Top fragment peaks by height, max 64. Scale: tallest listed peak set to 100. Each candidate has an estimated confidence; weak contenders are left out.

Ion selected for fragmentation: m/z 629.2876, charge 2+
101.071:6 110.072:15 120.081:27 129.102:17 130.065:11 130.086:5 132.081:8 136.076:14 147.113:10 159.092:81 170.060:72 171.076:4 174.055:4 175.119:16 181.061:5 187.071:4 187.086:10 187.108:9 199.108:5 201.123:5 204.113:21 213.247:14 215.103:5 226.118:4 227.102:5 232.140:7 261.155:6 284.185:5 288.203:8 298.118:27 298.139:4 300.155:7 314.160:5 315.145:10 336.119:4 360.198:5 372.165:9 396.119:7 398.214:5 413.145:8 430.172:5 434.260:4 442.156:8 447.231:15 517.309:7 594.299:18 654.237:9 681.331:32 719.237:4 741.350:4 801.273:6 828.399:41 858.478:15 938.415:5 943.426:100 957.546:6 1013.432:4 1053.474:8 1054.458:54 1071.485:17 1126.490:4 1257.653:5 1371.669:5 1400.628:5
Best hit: WQDFSFSQGR [almost certain, 99%]
Modifications: none
Calculated mass: 1256.5574 Da
Error: +2.6 ppm
Explained intensity: 55%
Order not fixed by the main ion series: none
Marked peaks:
101.071 6 immonium Q
110.072 15 ?
120.081 27 immonium F
129.102 17 ?
130.065 11 ?
130.086 5 ?
132.081 8 ?
136.076 14 ?
147.113 10 ?
159.092 81 immonium W
170.060 72 ?
171.076 4 ?
174.055 4 ?
175.119 16 y1
181.061 5 ?
187.071 4 ?
187.086 10 ?
187.108 9 ?
199.108 5 ?
201.123 5 ?
204.113 21 ?
213.247 14 ?
215.103 5 ?
226.118 4 ?
227.102 5 ?
232.140 7 y2
261.155 6 ?
284.185 5 ?
288.203 8 ?
298.118 27 b2-NH3
298.139 4 ?
300.155 7 ?
314.160 5 ?
315.145 10 b2
336.119 4 ?
360.198 5 y3
372.165 9 ?
396.119 7 ?
398.214 5 ?
413.145 8 b3-NH3
430.172 5 b3
434.260 4 ?
442.156 8 ?
447.231 15 y4
517.309 7 ?
594.299 18 y5
654.237 9 ?
681.331 32 y6
719.237 4 ?
741.350 4 ?
801.273 6 ?
828.399 41 y7
858.478 15 ?
938.415 5 ?
943.426 100 y8
957.546 6 ?
1013.432 4 ?
1053.474 8 y9-H2O
1054.458 54 y9-NH3
1071.485 17 y9
1126.490 4 ?
1257.653 5 ?
1371.669 5 ?
1400.628 5 ?

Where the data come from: Sampled organism(s): Nicotiana benthamiana. Sample conditions: material: leaf; extract: streptavidin-enriched biotinylated proteins; treatment: biotin labelling; method: Q Exactive HF, top7; pooled peak list. The digest was prepared with trypsin. The peak lists were processed by MaxQuant, which moves fragments of known charge to their 1+ m/z.